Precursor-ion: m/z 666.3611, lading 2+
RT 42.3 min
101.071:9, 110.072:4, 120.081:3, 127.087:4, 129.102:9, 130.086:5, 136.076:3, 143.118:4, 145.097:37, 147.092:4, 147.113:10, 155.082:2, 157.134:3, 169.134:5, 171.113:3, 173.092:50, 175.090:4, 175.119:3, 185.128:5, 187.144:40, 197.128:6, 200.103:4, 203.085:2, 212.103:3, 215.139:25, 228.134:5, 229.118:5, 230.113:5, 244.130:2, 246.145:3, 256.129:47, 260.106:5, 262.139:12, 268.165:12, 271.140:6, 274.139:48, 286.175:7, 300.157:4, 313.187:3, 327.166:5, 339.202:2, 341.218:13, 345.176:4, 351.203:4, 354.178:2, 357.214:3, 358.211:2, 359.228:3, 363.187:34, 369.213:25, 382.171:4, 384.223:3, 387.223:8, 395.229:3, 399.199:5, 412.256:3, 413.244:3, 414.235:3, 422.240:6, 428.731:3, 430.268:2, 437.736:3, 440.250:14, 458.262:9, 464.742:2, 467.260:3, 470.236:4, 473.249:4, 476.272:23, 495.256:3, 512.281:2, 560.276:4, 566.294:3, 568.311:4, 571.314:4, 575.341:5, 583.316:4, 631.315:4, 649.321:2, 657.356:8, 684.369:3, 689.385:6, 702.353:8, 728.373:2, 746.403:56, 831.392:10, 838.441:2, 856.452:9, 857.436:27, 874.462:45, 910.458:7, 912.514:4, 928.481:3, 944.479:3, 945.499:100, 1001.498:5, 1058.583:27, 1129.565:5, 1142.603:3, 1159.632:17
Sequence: TATLAQGNVITDK
Posterior probability: 99%
PTMs: none
Calculated monoisotopic mass: 1330.7092 Da
Precursor mass error: -1.2 ppm
Bond coverage: 11 of 12
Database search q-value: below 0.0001
Protein: Nif-specific regulatory protein (nifA, A0ABX6EJ09)
Order not fixed by the main ion series: T1-A2
Fragment ions: 147.113 is y1+, 262.139 is y2+, 363.187 is y3+, 476.272 is y4+, 575.341 is y5+, 689.385 is y6+, 746.403 is y7+, 874.462 is y8+, 437.736 is y8++, 945.499 is y9+, 473.249 is y9++, 1058.583 is y10+, 1159.632 is y11+, 173.092 is b2+, 274.139 is b3+, 387.223 is b4+, 458.262 is b5+, 856.452 is b9+, 129.102 is y1-H2O+, 130.086 is y1-NH3+, 244.130 is y2-H2O+, 345.176 is y3-H2O+, 857.436 is y8-NH3+, 428.731 is y8-H2O++, 928.481 is y9-NH3+, 464.742 is y9-NH3++, 1142.603 is y11-NH3+, 571.314 is y11-H2O++, 155.082 is b2-H2O+, 256.129 is b3-H2O+, 369.213 is b4-H2O+, 440.250 is b5-H2O+, 568.311 is b6-H2O+, 838.441 is b9-H2O+, 145.097 is a2+, 246.145 is a3+, 359.228 is a4+, 430.268 is a5+, 657.356 is precursor-H2O++, 157.134 is internal LA-CO, 185.128 is internal LA, 187.144 is internal TL-CO, 197.128 is internal TL-H2O, 200.103 is internal AQ, 215.139 is internal TL, 268.165 is internal ATL-H2O, 271.140 is internal GNV, 286.175 is internal ATL, 313.187 is internal LAQ, 357.214 is internal ATLA, 384.223 is internal GNVI, 399.199 is internal QGNV, 414.235 is internal TLAQ, 101.071 is imm(Q)

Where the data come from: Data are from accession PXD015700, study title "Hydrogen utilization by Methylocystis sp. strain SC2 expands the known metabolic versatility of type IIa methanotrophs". organism=Methylocystis hydrogenophila. The study tests whether the type IIa methanotroph Methylocystis sp. strain SC2 can use hydrogen together with methane to raise biomass and protein yield. Cultures were grown at different CH4/O2 ratios with or without added H2, and their proteomes were compared by label-free proteomics. Experimental condition: strain: SC2; material: cells. Digestion was done with trypsin. Instrument = Q Exactive.